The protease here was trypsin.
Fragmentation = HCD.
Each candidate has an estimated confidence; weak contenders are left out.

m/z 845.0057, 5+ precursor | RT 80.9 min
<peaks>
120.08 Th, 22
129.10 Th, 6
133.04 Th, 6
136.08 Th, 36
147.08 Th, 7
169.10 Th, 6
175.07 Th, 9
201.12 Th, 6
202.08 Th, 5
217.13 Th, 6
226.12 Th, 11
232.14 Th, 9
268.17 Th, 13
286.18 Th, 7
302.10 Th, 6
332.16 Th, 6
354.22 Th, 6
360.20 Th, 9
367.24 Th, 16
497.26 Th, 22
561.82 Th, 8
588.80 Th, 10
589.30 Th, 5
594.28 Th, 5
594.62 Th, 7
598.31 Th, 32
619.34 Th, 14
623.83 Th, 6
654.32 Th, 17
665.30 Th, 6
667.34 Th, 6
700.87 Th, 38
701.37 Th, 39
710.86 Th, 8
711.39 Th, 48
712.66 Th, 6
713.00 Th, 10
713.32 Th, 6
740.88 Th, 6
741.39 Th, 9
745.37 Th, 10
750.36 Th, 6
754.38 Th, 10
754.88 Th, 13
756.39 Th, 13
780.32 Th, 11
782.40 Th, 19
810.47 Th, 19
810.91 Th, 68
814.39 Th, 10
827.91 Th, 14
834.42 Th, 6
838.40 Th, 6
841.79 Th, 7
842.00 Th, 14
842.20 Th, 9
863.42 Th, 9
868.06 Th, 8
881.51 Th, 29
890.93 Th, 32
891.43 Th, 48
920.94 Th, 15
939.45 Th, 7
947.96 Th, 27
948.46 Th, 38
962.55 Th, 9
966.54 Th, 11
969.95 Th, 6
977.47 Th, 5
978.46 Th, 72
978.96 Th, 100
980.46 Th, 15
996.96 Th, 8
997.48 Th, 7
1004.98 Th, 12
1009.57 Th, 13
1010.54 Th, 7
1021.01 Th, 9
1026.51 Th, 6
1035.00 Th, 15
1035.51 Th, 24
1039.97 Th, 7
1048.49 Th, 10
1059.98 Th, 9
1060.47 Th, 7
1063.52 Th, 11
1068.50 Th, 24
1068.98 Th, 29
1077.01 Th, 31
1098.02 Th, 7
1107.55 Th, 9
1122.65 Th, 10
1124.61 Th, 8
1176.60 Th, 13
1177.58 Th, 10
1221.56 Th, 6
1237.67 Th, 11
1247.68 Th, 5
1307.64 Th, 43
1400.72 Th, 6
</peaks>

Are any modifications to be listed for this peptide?
Reportable modification: yes; carbamidomethylation on C23.

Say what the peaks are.
immonium F at 120.08; immonium C(cam) at 133.04; immonium Y at 136.08; a2 at 147.08; b2 at 175.07; SN internal at 202.08; PQ internal at 226.12; y2 at 232.14; ADD internal at 302.10; PFS internal at 332.16; PQK internal at 354.22; y3 at 360.20; y4 at 497.26; y10++ at 561.82; b10++ at 588.80; y5 at 598.31; y11++ at 619.34; PFSFAD internal at 665.30; y12++ at 700.87; y12++ iso1 at 701.37; b12++ at 710.86; y6 at 711.39; b13-H2O++ at 745.37; b13++ at 754.38; b13++ iso1 at 754.88; b7 at 756.39; y13++ at 782.40; y7 at 810.47; y14++ at 810.91; b22+++ at 814.39; b14++ at 827.91; b15++ at 863.42; y8 at 881.51; y15++ at 890.93; y15++ iso1 at 891.43; b16++ at 920.94; y16-NH3++ at 939.45; y16++ at 947.96; y16++ iso1 at 948.46; b17-NH3++ at 969.95; b17++ at 978.46; b17++ iso1 at 978.96; y17++ at 1004.98; y9 at 1009.57; b18++ at 1035.00; b18++ iso1 at 1035.51; y18-NH3++ at 1039.97; y18++ at 1048.49; b19++ at 1063.52; y19-NH3++ at 1068.50; y19++ at 1077.01; b20-H2O++ at 1098.02; y10 at 1122.65; b10 at 1176.60; y11 at 1237.67; y12 at 1400.72

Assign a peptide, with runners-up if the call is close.
SSPQKEVKYEPFSFADDIGSNNC(cam)GYYDLQAVLTHQGR (99%)

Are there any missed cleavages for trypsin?
Count: 2. Location: after K5 and K8.

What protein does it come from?
Ubiquitin carboxyl-terminal hydrolase 14 (USP14, P54578), residues 393 to 429.

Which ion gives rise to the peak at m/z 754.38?
The peak at m/z 754.38 is b13++: the first 13 residues (SSPQKEVKYEPFS), charge 2+.

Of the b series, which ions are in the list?
b2, b7, b10, b12, b13, b14, b15, b16, b17, b18, b19 and b22.